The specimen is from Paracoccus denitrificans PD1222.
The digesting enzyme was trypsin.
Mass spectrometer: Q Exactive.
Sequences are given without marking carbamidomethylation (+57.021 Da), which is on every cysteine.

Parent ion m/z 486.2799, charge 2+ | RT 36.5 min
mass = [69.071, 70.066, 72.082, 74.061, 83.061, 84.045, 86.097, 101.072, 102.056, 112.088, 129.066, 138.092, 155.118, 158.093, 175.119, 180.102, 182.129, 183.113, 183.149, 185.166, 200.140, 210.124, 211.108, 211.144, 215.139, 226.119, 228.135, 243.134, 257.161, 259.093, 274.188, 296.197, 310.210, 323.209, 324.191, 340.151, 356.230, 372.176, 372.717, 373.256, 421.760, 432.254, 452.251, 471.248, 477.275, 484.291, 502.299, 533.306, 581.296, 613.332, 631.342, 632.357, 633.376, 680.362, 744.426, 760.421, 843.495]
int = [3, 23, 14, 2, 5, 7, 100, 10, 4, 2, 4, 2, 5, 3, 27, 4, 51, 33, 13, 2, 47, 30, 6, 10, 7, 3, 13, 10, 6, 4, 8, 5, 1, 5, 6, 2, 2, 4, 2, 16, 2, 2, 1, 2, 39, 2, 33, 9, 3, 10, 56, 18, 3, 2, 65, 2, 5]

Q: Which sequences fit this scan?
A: QVIEEVVR
Probability correct: 0.99

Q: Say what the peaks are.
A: 175.119 y1+, 274.188 y2+, 373.256 y3+, 502.299 y4+, 631.342 y5+, 744.426 y6+, 372.717 y6++, 843.495 y7+, 228.135 b2+, 158.093 y1-NH3+, 257.161 y2-NH3+, 356.230 y3-NH3+, 484.291 y4-H2O+, 613.332 y5-H2O+, 210.124 b2-H2O+, 211.108 b2-NH3+, 323.209 b3-H2O+, 324.191 b3-NH3+, 452.251 b4-H2O+, 581.296 b5-H2O+, 680.362 b6-H2O+, 101.072 a1+, 200.140 a2+, 477.275 parent-H2O++, 215.139 int IE-CO, 243.134 int IE, 259.093 int EE, 372.176 int IEE, 471.248 int VIEE, 72.082 imm. V, 84.045 imm. E-H2O, 86.097 imm. L/I, 102.056 imm. E, 112.088 imm. R-NH3